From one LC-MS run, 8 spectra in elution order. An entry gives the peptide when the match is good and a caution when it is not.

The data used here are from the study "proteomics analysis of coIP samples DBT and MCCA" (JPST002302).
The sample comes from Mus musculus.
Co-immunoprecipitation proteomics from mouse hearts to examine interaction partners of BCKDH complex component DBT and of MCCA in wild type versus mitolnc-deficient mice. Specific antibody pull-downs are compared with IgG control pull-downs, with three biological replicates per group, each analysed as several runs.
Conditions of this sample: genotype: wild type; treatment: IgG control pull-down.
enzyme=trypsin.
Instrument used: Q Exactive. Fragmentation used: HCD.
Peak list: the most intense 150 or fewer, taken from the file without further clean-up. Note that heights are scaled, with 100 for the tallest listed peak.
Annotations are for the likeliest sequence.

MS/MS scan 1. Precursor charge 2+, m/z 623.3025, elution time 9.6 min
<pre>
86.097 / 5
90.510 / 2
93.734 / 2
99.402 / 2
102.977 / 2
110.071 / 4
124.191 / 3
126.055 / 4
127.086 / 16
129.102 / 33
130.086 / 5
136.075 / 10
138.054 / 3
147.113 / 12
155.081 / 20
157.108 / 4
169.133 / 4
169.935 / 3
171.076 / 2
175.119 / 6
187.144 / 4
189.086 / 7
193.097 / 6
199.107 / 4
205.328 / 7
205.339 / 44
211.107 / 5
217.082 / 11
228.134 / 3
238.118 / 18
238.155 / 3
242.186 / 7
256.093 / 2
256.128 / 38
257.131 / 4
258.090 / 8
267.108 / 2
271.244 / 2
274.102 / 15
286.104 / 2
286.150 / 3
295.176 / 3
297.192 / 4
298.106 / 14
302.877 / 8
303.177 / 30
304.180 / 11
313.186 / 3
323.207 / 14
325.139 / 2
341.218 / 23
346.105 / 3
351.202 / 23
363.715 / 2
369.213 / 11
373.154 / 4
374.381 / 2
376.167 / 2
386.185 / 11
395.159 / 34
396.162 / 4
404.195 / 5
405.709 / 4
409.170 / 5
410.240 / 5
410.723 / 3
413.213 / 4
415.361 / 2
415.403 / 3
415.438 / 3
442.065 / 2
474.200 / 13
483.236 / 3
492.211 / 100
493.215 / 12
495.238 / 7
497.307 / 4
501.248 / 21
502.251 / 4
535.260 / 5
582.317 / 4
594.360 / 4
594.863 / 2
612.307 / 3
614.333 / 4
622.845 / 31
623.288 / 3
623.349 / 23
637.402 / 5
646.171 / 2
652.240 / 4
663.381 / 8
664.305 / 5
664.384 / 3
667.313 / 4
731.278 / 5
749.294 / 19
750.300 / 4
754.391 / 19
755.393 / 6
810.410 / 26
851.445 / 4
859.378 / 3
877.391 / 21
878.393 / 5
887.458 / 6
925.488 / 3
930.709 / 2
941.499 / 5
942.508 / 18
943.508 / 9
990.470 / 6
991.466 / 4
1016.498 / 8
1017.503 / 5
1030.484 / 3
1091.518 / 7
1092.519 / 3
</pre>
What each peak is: [(147.113, "y1 +K"), (298.106, "y2 +C[Trioxidation]"), (395.159, "y3 +P"), (492.211, "y4 +P"), (652.240, "y5 +C[Carbamidomethyl]"), (749.294, "y6 +P"), (877.391, "y7 +K"), (990.470, "y8 +I"), (1091.518, "y9 +T"), (155.081, "b2 +GP"), (256.128, "b3 +T"), (369.213, "b4 +I"), (497.307, "b5 +K"), (594.360, "b6 +P"), (754.391, "b7 +C[Carbamidomethyl]"), (851.445, "b8 +P"), (129.102, "y1-H2O"), (130.086, "y1-NH3"), (474.200, "y4-H2O"), (238.118, "b3-H2O"), (351.202, "b4-H2O"), (127.086, "a2"), (228.134, "a3"), (341.218, "a4"), (199.107, "int(PT)"), (242.186, "int(IK)"), (258.090, "int(PC[Carbamidomethyl])"), (346.105, "int(PPC[Trioxidation])"), (386.185, "int(KPC[Carbamidomethyl])"), (483.236, "int(KPC[Carbamidomethyl]P)"), (86.097, "immonium L/I"), (257.131, "b3 M+1"), (396.162, "y3 M+1"), (493.215, "y4 M+1"), (750.300, "y6 M+1"), (755.393, "b7 M+1"), (878.393, "y7 M+1"), (991.466, "y8 M+1"), (1092.519, "y9 M+1")]
Top hit: GPTIKPC[Carbamidomethyl]PPC[Trioxidation]K
Estimated confidence: 0.90
Calculated mass: 1244.5893 Da

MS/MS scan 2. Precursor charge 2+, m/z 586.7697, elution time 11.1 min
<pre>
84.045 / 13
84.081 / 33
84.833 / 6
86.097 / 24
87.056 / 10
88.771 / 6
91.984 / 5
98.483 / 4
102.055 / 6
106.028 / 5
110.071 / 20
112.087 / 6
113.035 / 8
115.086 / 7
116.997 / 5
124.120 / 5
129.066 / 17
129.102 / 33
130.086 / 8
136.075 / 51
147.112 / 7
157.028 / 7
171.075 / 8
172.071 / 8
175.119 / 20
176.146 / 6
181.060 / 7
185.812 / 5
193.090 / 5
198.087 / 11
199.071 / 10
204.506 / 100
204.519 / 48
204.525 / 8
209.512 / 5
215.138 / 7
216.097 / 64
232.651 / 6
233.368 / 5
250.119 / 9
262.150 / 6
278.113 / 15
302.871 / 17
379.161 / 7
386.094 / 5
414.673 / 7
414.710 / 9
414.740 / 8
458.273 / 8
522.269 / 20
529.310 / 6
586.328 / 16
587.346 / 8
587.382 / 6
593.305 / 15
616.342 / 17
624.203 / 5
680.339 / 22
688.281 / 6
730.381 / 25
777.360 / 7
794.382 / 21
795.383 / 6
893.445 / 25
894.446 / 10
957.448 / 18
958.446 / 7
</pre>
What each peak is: [(175.119, "y1 +R"), (262.150, "y2 +S"), (522.269, "y4 +LM[Oxidation]"), (593.305, "y5 +A"), (680.339, "y6 +S"), (794.382, "y7 +N"), (957.448, "y8 +Y"), (216.097, "b2 +TN"), (379.161, "b3 +Y"), (458.273, "y4-CH4SO"), (529.310, "y5-CH4SO"), (616.342, "y6-CH4SO"), (730.381, "y7-CH4SO"), (777.360, "y7-NH3"), (893.445, "y8-CH4SO"), (198.087, "b2-H2O"), (199.071, "b2-NH3"), (86.097, "immonium L/I"), (87.056, "immonium N"), (112.087, "immonium R-NH3"), (136.075, "immonium Y"), (795.383, "y7 M+1"), (894.446, "y8-CH4SO M+1"), (958.446, "y8 M+1")]
Top hit: TNYNSALM[Oxidation]SR
Estimated confidence: 0.99
Calculated mass: 1171.5292 Da; Termini: one end was not made by the enzyme

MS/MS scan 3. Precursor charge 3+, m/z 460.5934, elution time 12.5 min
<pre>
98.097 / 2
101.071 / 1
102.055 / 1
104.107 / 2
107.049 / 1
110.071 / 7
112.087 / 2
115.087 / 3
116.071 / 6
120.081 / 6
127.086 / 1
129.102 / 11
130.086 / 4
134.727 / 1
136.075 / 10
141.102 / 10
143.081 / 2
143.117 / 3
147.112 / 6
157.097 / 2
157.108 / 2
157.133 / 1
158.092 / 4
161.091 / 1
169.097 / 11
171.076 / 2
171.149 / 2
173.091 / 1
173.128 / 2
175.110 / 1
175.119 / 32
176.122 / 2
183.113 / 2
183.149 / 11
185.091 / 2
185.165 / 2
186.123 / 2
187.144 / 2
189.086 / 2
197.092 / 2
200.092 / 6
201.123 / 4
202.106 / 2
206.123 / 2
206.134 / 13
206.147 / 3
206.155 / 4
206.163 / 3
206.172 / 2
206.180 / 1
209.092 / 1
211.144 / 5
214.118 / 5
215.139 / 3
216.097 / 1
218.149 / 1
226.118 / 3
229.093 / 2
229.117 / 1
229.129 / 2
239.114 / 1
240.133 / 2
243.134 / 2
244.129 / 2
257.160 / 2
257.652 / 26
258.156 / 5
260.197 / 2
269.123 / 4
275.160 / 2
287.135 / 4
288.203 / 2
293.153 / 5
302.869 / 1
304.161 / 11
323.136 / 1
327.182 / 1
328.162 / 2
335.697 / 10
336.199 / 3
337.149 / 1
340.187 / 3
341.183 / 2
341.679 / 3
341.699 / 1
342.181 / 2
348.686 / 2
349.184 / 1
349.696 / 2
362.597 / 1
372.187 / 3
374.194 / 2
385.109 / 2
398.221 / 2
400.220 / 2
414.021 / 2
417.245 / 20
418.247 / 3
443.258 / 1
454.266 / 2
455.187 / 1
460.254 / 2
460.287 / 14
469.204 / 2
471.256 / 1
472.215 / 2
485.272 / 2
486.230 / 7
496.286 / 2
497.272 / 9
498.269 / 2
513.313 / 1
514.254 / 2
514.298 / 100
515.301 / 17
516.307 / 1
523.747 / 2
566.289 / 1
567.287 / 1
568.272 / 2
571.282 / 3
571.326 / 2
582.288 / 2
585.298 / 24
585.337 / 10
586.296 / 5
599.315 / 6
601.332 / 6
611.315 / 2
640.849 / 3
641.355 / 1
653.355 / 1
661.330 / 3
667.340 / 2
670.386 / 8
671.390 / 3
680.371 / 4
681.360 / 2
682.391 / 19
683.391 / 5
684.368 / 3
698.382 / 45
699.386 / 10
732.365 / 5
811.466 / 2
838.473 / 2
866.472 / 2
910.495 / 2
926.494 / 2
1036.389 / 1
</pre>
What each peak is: [(175.119, "y1 +R"), (304.161, "y2 +E"), (417.245, "y3 +I"), (514.298, "y4 +P"), (257.652, "y4++"), (585.337, "y5 +A"), (682.391, "y6 +P"), (341.699, "y6++"), (910.495, "y8 +DL"), (640.849, "y11++ +NNK[Methyl]"), (214.118, "b2 +VN"), (328.162, "b3 +N"), (585.298, "b5 +K[Methyl]D"), (293.153, "b5++"), (698.382, "b6 +L"), (349.696, "b6++"), (398.221, "b7++ +P"), (866.472, "b8 +A"), (157.108, "y1-H2O"), (158.092, "y1-NH3"), (287.135, "y2-NH3"), (400.220, "y3-NH3"), (496.286, "y4-H2O"), (497.272, "y4-NH3"), (197.092, "b2-NH3"), (568.272, "b5-NH3"), (680.371, "b6-H2O"), (681.360, "b6-NH3"), (341.183, "b6-NH3++"), (186.123, "a2"), (670.386, "a6"), (838.473, "a8"), (141.102, "int(PA-CO)"), (169.097, "int(PA)"), (183.149, "int(LP-CO)"), (201.123, "int(DL-CO)"), (211.144, "int(LP)"), (215.139, "int(IE-CO)"), (229.093, "int(NN)"), (229.117, "int(DL)"), (243.134, "int(IE)"), (257.160, "int(NK[Methyl])"), (340.187, "int(PIE)"), (372.187, "int(NK[Methyl]D)"), (485.272, "int(NK[Methyl]DL)"), (486.230, "int(NNK[Methyl]D)"), (102.055, "immonium E"), (112.087, "immonium R-NH3"), (176.122, "y1 M+1"), (258.156, "y4++ M+1"), (418.247, "y3 M+1"), (515.301, "y4 M+1"), (516.307, "y4 M+2"), (586.296, "b5 M+1"), (641.355, "y11++ M+1"), (671.390, "a6 M+1"), (683.391, "y6 M+1"), (699.386, "b6 M+1")]
Top hit: VNNK[Methyl]DLPAPIER
Estimated confidence: 0.75
Alternative assignments: VNNKD[Methyl]LPAPIER - 0.15

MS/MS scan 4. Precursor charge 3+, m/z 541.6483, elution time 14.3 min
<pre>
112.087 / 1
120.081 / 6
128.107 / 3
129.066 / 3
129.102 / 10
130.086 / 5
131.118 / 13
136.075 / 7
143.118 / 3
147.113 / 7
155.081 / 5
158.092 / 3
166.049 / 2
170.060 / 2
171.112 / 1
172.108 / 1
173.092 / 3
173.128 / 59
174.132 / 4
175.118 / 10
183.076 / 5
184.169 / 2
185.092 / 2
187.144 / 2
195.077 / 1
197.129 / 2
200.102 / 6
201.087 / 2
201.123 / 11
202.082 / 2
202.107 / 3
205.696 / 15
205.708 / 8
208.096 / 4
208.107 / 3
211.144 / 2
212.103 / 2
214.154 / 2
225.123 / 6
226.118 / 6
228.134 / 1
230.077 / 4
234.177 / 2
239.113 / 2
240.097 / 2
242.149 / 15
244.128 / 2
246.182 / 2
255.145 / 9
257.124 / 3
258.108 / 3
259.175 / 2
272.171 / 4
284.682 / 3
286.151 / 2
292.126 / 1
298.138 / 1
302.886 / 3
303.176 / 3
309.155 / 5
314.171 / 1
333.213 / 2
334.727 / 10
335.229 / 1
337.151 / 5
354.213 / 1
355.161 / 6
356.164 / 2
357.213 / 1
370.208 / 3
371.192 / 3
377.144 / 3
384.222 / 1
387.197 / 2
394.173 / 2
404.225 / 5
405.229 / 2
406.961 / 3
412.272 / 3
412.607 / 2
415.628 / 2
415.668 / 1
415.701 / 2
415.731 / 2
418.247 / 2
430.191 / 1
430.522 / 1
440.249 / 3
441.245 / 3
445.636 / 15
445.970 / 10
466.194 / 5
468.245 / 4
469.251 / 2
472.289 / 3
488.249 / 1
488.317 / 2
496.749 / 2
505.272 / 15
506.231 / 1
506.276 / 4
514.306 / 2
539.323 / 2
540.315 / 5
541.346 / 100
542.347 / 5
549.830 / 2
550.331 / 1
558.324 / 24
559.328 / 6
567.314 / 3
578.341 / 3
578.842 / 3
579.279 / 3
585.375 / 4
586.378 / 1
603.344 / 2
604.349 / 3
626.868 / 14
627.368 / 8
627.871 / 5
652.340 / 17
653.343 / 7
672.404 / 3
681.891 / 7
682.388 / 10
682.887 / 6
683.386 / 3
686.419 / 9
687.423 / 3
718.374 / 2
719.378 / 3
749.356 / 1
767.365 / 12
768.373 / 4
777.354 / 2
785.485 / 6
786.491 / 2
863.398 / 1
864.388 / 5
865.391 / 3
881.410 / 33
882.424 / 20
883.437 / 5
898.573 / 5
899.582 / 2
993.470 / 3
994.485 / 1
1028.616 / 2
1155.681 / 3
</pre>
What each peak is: [(175.118, "y1 +R"), (200.102, "b2 +QA"), (257.124, "b3 +G"), (370.208, "b4 +L"), (158.092, "y1-NH3"), (286.151, "y2-H2O"), (183.076, "b2-NH3"), (239.113, "b3-H2O"), (240.097, "b3-NH3"), (567.314, "b6-NH3"), (172.108, "a2"), (112.087, "immonium R-NH3")]
Top hit: QAGLLTPDPRIRER picked at isotope +1
Estimated confidence: 0.45
Alternative assignments: another sequence or form - 0.55

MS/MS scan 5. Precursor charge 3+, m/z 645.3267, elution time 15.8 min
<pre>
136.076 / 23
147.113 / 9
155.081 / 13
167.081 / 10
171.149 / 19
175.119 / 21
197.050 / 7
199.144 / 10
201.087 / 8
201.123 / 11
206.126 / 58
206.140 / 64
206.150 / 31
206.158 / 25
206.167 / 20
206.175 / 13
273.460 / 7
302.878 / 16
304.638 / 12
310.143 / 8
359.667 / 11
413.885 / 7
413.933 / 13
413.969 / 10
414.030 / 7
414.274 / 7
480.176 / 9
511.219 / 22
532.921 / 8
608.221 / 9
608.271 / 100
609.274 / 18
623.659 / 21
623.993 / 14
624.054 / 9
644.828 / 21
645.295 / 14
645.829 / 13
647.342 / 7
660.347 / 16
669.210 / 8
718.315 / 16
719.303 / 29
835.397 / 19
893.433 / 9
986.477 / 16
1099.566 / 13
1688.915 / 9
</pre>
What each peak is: [(147.113, "y1 +K"), (310.143, "y2 +M[Dioxidation]"), (511.219, "y5 +GGS"), (608.271, "y6 +P"), (304.638, "y6++"), (835.397, "y8 +VQ"), (986.477, "b10"), (1099.566, "b11 +L"), (718.315, "y7-H2O"), (719.303, "y7-NH3"), (359.667, "y7-H2O++"), (201.123, "a2"), (609.274, "y6 M+1")]
Top hit: EVKLEESGGGLVQPGGSM[Dioxidation]K
Estimated confidence: 0.30
Alternative assignments: EVKIEESGGGLVQPGGSM[Dioxidation]K - 0.10; another sequence or form - 0.60

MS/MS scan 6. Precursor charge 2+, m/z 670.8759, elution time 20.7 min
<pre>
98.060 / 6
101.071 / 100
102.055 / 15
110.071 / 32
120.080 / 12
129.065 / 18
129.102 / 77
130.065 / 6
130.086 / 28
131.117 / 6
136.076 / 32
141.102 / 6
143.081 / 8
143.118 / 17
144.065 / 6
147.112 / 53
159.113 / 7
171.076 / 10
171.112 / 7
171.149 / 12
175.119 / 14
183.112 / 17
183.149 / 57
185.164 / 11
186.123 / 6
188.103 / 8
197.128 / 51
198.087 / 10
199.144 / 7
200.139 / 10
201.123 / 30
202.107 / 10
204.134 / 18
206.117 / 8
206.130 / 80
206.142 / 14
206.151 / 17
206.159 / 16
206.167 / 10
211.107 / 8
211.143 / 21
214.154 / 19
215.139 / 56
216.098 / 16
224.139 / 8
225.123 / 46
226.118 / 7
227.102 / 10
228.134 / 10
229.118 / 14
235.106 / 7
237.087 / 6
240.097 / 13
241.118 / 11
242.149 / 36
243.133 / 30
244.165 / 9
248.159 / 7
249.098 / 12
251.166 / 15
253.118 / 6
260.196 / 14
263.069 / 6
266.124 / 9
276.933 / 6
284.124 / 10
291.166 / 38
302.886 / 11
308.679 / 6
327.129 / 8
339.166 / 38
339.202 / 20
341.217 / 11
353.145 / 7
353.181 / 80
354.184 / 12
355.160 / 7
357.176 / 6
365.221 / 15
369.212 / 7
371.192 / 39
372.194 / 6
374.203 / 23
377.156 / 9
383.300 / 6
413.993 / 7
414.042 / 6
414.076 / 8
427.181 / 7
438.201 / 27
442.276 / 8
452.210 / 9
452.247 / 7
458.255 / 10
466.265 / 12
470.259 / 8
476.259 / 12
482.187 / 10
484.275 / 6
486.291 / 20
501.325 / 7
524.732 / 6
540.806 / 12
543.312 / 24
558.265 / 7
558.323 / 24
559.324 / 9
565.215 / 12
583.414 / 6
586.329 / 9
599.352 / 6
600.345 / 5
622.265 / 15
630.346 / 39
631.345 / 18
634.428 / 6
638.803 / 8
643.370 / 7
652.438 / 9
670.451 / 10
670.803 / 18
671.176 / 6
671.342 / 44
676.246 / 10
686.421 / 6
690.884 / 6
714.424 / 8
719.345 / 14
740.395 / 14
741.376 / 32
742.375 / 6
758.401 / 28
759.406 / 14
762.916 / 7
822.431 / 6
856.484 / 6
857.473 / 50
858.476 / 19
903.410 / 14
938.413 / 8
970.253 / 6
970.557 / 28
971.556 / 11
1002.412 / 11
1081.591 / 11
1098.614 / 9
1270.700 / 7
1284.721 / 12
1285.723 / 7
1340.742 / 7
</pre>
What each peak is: [(147.112, "y1 +K"), (260.196, "y2 +L"), (486.291, "y4 +PE"), (543.312, "y5 +G"), (630.346, "y6 +S"), (758.401, "y7 +Q"), (857.473, "y8 +V"), (970.557, "y9 +L"), (1098.614, "y10 +Q"), (243.133, "b2 +Q[Deamidated]I"), (371.192, "b3 +Q"), (484.275, "b4 +L"), (129.102, "y1-H2O"), (130.086, "y1-NH3"), (740.395, "y7-H2O"), (741.376, "y7-NH3"), (1081.591, "y10-NH3"), (540.806, "y10-H2O++"), (225.123, "b2-H2O"), (353.181, "b3-H2O"), (466.265, "b4-H2O"), (102.055, "a1"), (215.139, "a2"), (1340.742, "precursor"), (284.124, "int(GPE)"), (341.217, "int(QLV)"), (101.071, "immonium Q"), (354.184, "b3-H2O M+1"), (372.194, "b3 M+1"), (631.345, "y6 M+1"), (742.375, "y7-NH3 M+1"), (759.406, "y7 M+1"), (858.476, "y8 M+1"), (971.556, "y9 M+1")]
Top hit: Q[Deamidated]IQLVQSGPELK
Estimated confidence: 0.90
Alternative assignments: QIQ[Deamidated]LVQSGPELK - 0.10
Calculated mass: 1339.7347 Da

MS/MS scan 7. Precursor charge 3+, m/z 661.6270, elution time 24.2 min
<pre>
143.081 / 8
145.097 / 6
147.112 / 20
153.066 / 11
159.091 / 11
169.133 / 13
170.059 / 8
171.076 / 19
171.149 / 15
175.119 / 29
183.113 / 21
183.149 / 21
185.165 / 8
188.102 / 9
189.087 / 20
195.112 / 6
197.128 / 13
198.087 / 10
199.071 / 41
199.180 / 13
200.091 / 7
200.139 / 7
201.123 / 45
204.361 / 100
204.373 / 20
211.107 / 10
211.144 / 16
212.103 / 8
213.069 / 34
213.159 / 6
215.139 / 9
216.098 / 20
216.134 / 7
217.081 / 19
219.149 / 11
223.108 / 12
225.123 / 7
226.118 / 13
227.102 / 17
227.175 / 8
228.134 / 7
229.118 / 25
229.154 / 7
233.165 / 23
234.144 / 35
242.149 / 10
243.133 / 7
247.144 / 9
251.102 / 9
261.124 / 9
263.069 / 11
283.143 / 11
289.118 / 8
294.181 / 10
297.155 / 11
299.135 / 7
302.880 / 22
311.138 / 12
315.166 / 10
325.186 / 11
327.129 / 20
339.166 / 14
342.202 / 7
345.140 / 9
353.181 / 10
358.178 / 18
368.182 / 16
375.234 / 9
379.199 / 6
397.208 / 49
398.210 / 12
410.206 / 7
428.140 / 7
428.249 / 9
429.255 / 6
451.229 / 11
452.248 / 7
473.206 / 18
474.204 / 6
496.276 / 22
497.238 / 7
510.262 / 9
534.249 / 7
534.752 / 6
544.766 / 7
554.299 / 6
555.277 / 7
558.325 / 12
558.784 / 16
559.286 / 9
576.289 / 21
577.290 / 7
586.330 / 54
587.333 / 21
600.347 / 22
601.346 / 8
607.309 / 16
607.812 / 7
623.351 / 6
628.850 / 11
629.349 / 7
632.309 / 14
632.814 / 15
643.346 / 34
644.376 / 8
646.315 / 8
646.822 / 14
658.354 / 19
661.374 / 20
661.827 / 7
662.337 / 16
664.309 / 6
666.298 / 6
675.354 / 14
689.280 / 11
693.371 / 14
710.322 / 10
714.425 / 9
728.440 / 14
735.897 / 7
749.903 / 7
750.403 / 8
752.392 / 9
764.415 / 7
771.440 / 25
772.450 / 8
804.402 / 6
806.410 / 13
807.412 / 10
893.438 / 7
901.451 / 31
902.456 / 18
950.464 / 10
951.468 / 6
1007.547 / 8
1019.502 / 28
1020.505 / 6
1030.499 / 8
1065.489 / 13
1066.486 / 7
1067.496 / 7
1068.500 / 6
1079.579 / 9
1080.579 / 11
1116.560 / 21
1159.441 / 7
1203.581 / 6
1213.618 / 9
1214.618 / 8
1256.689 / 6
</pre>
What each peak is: [(147.112, "y1 +K"), (234.144, "y2 +S"), (397.208, "y3 +Y"), (496.276, "y4 +V"), (643.346, "y5 +F"), (806.410, "y6 +Y"), (893.438, "y7 +S"), (950.464, "y8 +G"), (1065.489, "y9 +D"), (217.081, "b2 +N[Deamidated]T"), (345.140, "b3 +Q"), (555.277, "b5 +PI"), (216.134, "y2-H2O"), (379.199, "y3-H2O"), (199.071, "b2-H2O"), (327.129, "b3-H2O"), (1159.441, "b11-H2O"), (189.087, "a2"), (398.210, "y3 M+1"), (807.412, "y6 M+1"), (951.468, "y8 M+1"), (1066.486, "y9 M+1"), (1067.496, "y9 M+2"), (1068.500, "y9 M+3")]
Top hit: N[Deamidated]TQPIM[Oxidation]DTDGSYFVYSK
Estimated confidence: 0.50
Alternative assignments: NTQ[Deamidated]PIM[Oxidation]DTDGSYFVYSK - 0.45

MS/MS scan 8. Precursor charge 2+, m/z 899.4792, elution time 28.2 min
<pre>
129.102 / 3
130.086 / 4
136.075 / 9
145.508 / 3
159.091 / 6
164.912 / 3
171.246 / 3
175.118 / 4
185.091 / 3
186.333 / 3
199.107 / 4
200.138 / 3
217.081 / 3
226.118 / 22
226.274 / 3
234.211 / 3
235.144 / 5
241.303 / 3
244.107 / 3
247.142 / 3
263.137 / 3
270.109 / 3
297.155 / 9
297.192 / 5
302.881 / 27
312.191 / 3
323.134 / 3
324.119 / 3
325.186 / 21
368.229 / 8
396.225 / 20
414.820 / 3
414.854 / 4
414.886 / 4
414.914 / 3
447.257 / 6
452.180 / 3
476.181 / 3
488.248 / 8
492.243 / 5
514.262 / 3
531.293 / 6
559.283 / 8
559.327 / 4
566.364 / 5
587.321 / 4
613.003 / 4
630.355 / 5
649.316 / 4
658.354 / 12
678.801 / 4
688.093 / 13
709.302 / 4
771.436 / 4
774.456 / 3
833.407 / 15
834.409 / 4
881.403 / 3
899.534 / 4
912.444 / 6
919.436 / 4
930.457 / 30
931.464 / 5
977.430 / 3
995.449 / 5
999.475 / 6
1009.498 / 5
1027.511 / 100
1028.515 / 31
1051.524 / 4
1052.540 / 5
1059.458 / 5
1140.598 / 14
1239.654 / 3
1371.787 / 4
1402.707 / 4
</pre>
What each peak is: nothing assigned
Top hit: not identified